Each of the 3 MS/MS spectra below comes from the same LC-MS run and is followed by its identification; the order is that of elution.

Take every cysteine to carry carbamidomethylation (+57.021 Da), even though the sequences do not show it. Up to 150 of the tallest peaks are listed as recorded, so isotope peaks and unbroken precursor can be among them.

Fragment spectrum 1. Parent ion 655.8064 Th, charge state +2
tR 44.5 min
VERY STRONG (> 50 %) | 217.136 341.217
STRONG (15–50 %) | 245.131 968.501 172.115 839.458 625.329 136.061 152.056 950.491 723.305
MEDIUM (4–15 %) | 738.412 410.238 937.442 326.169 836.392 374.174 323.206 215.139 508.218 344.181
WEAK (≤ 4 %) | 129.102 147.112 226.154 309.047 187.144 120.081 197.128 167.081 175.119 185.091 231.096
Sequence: MLETLSQS[Phospho]PPK
Certainty: 99%
Calculated monoisotopic mass: 1309.5989 Da
Mass error: -0.5 ppm
Bonds covered: 7 of 10
Measured neutral mass: 1309.598 Da
Matched peaks:
129.102,y1-H2O
147.112,y1
187.144,internal-TL-CO
197.128,internal-TL-H2O
215.139,internal-TL
217.136,a2
226.154,y2-H2O
231.096,internal-ET
245.131,b2
323.206,y3-H2O
326.169,internal-LET-H2O
341.217,y3
344.181,internal-LET
374.174,b3
410.238,y4-H3PO4
508.218,y4
625.329,y6-H3PO4
723.305,y6
738.412,y7-H3PO4
836.392,y7
839.458,y8-H3PO4
937.442,y8
968.501,y9-H3PO4

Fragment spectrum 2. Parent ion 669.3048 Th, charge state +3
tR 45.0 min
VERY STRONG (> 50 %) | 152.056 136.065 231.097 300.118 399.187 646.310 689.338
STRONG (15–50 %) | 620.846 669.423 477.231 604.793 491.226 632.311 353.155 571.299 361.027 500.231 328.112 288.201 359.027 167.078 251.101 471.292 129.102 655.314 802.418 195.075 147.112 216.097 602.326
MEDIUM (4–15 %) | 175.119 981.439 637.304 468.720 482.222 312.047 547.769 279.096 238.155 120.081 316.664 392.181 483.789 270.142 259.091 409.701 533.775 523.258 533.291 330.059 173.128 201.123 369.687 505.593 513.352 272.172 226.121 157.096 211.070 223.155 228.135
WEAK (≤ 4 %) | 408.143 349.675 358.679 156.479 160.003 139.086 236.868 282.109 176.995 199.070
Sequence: TNHIGHTGYLNTVTVS[Phospho]PD
Certainty: 98%
Calculated monoisotopic mass: 2004.8942 Da
Mass error: -0.8 ppm
Bonds covered: 9 of 17
Measured neutral mass: 2004.893 Da
Matched peaks:
199.070,b2-NH3
216.097,b2
231.097,y2
300.118,y3-H3PO4
353.155,b3
399.187,y4-H3PO4
409.701,b8++
482.222,b9-H2O++
491.226,b9++
500.231,y5-H3PO4
523.258,b5
547.769,b10++
604.793,b11++
646.310,b12-H2O++
655.314,b12++
981.439,b9

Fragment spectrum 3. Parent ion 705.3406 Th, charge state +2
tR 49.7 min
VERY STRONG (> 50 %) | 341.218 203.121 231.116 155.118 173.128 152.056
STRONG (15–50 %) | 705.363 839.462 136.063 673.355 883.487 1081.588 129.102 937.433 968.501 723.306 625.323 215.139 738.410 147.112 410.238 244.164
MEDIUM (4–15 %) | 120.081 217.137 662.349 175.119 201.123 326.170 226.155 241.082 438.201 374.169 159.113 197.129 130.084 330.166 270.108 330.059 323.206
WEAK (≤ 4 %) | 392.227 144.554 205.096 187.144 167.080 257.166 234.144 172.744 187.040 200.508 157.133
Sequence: VMLETLSQS[Phospho]PPK
Certainty: 95%
Could also be: VMLETLS[Phospho]QSPPK, 5%
Positional isomers that this scan does not fully resolve.
Calculated monoisotopic mass: 1408.6673 Da
Mass error: -0.5 ppm
Bonds covered: 6 of 11
Measured neutral mass: 1408.667 Da
Matched peaks (top candidate):
129.102,y1-H2O
130.084,y1-NH3
147.112,y1
173.128,internal-LS-CO
187.144,internal-TL-CO
197.129,internal-TL-H2O
201.123,internal-LS
203.121,a2
215.139,internal-TL
226.155,y2-H2O
231.116,b2
244.164,y2
323.206,y3-H2O
341.218,y3
410.238,y4-H3PO4
625.323,y6-H3PO4
723.306,y6
738.410,y7-H3PO4
839.462,y8-H3PO4
937.433,y8
968.501,y9-H3PO4
1081.588,y10-H3PO4

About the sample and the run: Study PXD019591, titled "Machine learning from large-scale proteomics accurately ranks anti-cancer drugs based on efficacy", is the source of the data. The origin of the sample is Homo sapiens. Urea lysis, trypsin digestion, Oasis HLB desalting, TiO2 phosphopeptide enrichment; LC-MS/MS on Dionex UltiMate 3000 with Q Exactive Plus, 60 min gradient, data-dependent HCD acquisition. Conditions of this sample: material: cancer cell line. Peptides were generated by digestion with trypsin. Acquisition was done on Q Exactive Plus.